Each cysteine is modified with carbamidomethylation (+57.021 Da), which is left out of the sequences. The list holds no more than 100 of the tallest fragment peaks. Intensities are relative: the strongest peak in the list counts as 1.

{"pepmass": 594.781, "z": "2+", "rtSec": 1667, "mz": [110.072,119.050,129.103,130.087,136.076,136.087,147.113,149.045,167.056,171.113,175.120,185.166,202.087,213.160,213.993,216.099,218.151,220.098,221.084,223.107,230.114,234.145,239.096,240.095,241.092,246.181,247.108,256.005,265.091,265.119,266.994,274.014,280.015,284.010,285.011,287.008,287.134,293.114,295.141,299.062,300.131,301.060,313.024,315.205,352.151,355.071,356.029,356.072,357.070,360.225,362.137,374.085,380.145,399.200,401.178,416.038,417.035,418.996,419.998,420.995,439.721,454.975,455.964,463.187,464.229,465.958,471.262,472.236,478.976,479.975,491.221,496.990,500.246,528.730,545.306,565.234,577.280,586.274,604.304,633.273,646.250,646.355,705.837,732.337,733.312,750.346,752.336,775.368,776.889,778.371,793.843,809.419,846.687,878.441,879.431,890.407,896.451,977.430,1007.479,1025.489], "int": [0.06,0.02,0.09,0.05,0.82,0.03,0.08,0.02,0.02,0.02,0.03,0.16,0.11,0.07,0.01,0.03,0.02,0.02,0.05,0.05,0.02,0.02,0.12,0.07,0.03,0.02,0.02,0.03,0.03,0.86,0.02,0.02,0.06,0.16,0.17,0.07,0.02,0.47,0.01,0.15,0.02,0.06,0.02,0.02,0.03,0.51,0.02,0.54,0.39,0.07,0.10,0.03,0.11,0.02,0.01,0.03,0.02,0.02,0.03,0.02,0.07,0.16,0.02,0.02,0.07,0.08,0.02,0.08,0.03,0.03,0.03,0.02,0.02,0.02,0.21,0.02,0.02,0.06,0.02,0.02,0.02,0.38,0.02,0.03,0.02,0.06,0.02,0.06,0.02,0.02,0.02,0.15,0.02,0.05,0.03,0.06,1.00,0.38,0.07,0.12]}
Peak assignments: y1 (147.113); y2 (246.181); y3 (360.225); y5 (545.306); y6 (646.355); y7 (809.419); y8 (896.451); y9 (1025.489); b2 (293.114); b3 (380.145); y1-H2O (129.103); y1-NH3 (130.087); y4-NH3 (471.262); y8-H2O (878.441); y8-NH3 (879.431); y8-H2O 2+ (439.721); y9-H2O (1007.479); b3-H2O (362.137); a2 (265.119); a3 (352.151); precursor-NH3 2+ (586.274); TGQ internal (287.134); GQN internal (300.131); GQNV internal (399.200); TGQN internal (401.178); immonium Y (136.076)
ID: YESYTGQNVK
Certainty: 99%
Lower-ranked matches: none
Molecular formula: C52H77N13O19
Cleavages seen: 8 of 9
From protein: Vacuolar protein sorting-associated protein 26B (VPS26B, Q4G0F5)
Species: Homo sapiens
Measured neutral mass: 1187.547 Da
Order not fixed by the main ion series: G6-Q7

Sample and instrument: Sample species: Homo sapiens. Fragmentation used: HCD.